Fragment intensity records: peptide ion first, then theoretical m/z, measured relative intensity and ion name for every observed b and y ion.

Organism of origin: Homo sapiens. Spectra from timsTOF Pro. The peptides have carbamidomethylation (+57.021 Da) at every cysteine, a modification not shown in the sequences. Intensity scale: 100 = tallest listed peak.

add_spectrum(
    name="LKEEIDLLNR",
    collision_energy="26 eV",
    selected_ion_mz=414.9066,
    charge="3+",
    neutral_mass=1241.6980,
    peakList=[(289.162, 75, "y2"), (371.229, 73, "b3"), (402.246, 81, "y3"), (500.271, 35, "b4"), (501.267, 33, "y8(2+)"), (515.330, 33, "y4"), (613.356, 42, "b5"), (630.357, 100, "y5"), (1001.526, 37, "y8")]
)

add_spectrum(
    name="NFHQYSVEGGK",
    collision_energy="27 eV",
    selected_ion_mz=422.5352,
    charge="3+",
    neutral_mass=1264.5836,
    peakList=[(261.156, 64, "y3"), (390.198, 100, "y4"), (399.178, 35, "b3"), (489.267, 73, "y5"), (502.743, 72, "y9(2+)"), (527.236, 28, "b4"), (560.246, 27, "b10(2+)"), (576.299, 34, "y6"), (690.299, 31, "b5"), (739.362, 30, "y7"), (777.331, 40, "b6"), (867.421, 18, "y8")]
)

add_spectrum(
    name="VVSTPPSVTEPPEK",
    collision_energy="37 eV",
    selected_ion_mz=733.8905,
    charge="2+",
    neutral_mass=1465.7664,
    peakList=[(387.224, 52, "b4"), (470.261, 100, "y4"), (799.420, 25, "y7"), (886.452, 30, "y8"), (983.504, 41, "y9"), (1080.557, 37, "y10"), (1268.637, 17, "y12")]
)